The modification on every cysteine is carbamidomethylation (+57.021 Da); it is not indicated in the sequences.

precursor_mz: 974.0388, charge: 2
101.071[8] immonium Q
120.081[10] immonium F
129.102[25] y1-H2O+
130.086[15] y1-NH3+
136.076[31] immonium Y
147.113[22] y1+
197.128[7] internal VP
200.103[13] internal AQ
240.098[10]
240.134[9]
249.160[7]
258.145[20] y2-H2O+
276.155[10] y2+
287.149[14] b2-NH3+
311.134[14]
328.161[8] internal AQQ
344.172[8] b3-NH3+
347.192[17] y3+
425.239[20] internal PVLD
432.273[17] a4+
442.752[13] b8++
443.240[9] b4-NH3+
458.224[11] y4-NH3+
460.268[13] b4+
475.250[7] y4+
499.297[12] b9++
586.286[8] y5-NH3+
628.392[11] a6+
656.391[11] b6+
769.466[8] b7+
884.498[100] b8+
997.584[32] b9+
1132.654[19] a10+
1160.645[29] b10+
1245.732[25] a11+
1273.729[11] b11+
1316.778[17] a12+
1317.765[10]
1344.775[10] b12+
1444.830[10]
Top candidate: FRGVPVLDLYLAQQAEK
Confidence: almost certain, 99%
Mods: none
Molecular formula: C90H143N23O25
Error: +0.3 ppm
Matched intensity: 91%
Bonds covered: 12 of 16
Precursor neutral mass: 1946.063 Da
Order not fixed by the main ion series: F1-V4, P5-V6

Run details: Sample details: run type: standard. For these spectra the fragmentation method was HCD. The sample consists of synthetic peptides.